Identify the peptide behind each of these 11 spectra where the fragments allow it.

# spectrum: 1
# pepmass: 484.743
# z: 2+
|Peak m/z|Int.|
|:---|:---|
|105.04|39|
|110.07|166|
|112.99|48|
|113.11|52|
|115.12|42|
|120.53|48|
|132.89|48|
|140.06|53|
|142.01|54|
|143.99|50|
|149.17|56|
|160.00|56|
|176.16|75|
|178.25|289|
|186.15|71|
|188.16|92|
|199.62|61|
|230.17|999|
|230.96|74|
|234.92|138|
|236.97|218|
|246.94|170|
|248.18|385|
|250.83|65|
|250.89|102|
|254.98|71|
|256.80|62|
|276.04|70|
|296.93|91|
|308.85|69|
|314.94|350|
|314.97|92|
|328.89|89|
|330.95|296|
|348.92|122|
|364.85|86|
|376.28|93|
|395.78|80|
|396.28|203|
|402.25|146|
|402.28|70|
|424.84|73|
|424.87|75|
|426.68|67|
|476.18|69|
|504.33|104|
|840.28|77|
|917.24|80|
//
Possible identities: no reliable match

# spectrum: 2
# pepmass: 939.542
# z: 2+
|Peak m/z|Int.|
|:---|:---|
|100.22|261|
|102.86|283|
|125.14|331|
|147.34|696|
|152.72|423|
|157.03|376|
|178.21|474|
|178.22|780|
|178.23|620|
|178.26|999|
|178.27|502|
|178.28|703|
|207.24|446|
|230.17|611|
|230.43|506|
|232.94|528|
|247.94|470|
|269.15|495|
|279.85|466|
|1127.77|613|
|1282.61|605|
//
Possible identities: unidentified

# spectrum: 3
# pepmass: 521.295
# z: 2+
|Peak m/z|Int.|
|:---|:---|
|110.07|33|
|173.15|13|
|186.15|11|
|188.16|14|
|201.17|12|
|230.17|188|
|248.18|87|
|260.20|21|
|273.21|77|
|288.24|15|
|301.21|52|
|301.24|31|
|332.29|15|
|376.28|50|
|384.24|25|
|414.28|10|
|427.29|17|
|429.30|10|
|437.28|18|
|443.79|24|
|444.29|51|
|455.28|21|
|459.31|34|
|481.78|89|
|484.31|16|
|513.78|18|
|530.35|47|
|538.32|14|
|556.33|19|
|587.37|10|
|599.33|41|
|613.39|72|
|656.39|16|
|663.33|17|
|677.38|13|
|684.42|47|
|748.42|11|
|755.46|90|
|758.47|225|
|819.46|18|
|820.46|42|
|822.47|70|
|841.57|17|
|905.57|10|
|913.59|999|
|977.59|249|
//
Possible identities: unknown

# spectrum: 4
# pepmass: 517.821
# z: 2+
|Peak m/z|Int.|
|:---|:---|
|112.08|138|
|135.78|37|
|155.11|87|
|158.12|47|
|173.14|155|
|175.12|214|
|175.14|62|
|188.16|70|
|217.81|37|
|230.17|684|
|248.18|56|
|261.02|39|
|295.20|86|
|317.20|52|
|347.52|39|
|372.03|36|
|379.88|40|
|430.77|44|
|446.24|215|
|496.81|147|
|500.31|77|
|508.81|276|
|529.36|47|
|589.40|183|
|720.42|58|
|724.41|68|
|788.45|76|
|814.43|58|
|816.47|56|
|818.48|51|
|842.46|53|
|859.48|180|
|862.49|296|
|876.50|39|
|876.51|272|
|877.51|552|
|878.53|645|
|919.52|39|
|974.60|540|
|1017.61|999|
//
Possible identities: unknown

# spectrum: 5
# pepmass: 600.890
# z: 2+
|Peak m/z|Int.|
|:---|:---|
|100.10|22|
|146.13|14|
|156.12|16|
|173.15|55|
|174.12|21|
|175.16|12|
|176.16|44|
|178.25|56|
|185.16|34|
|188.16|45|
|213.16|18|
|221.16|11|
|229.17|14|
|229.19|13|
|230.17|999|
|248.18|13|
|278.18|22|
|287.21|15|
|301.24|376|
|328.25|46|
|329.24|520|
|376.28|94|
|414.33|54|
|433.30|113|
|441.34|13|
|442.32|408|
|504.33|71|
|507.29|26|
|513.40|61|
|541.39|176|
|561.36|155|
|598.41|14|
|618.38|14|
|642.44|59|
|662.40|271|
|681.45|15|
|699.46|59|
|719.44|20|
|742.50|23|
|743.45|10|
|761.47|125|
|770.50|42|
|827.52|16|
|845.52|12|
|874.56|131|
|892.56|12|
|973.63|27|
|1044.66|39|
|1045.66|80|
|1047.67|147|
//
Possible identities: no reliable match

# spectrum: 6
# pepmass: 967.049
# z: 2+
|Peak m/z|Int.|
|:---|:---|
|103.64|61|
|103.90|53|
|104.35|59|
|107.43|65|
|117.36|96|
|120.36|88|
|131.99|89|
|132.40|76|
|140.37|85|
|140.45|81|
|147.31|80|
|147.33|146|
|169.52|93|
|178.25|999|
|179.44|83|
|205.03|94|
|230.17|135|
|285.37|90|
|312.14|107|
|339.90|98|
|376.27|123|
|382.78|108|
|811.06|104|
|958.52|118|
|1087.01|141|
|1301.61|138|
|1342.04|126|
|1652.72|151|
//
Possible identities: unknown

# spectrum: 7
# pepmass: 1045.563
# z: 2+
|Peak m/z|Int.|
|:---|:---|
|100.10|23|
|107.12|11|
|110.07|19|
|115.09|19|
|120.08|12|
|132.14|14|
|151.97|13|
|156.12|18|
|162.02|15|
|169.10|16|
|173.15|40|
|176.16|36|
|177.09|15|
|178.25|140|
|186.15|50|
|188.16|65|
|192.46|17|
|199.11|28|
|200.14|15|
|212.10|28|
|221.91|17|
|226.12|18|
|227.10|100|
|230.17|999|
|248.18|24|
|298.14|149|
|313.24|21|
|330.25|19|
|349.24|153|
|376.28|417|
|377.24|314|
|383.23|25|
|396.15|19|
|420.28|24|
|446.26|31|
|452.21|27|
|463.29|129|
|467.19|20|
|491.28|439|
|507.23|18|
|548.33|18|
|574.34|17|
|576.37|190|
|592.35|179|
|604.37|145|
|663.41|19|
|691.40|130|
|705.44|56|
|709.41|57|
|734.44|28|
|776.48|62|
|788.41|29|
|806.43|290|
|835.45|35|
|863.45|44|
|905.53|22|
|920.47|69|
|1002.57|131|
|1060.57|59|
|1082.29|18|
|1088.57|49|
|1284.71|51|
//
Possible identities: none found

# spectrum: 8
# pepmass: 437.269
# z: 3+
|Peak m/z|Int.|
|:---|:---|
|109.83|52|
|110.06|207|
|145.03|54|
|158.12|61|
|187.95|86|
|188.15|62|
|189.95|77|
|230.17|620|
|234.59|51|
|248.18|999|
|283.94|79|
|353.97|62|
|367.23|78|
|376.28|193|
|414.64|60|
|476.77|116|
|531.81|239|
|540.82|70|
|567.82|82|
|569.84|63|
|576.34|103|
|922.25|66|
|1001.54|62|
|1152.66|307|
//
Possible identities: none found

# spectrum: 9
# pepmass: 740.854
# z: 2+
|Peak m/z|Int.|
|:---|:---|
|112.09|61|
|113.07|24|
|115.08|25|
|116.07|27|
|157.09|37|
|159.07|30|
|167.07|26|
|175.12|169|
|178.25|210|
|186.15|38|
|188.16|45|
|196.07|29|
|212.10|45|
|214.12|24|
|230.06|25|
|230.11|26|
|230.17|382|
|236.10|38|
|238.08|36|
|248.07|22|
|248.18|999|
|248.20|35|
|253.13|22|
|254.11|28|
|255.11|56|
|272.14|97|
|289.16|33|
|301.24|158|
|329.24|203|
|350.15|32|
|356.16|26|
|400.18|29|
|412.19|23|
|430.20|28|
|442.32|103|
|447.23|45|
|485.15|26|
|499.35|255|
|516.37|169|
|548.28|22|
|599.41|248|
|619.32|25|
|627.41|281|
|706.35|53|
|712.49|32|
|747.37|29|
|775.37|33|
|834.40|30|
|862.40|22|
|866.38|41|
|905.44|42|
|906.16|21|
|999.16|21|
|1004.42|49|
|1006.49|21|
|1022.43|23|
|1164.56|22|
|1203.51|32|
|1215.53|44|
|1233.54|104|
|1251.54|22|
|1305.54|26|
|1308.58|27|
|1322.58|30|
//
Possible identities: no reliable match

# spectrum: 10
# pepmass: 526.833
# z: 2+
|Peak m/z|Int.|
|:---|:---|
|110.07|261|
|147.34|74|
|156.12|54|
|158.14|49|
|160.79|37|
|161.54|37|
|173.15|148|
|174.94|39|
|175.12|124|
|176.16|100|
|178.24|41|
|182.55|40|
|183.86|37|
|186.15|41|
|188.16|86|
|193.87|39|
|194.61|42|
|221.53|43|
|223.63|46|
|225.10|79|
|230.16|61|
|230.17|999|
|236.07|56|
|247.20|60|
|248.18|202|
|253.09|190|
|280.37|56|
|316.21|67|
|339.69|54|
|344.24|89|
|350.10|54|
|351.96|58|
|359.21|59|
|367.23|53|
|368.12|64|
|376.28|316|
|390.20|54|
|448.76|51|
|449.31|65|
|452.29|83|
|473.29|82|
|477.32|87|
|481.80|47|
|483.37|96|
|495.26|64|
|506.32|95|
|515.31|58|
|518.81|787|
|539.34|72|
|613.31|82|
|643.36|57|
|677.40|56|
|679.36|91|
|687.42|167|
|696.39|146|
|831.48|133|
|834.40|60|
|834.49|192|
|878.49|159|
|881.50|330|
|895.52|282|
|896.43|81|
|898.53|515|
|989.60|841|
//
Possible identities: unidentified

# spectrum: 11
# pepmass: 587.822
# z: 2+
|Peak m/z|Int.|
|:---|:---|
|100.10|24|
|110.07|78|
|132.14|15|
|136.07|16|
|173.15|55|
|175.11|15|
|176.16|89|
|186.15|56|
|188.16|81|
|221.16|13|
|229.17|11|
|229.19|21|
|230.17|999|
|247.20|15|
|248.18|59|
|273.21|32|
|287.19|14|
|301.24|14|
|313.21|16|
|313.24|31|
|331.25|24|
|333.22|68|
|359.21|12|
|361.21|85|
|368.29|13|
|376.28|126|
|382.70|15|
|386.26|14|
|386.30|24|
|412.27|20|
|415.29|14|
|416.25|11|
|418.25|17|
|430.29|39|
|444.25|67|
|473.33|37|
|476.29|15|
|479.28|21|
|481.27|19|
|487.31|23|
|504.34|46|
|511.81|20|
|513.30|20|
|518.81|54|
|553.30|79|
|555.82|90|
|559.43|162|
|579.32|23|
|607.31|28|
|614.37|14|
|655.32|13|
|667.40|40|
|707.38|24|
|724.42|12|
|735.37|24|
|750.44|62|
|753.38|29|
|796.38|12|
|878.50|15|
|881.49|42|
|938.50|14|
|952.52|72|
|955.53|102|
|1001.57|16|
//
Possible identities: not identified

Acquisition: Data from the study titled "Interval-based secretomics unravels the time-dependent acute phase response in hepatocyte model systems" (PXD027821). Sample species: Homo sapiens. Digestion protease: trypsin. The mass spectrometer was Q Exactive.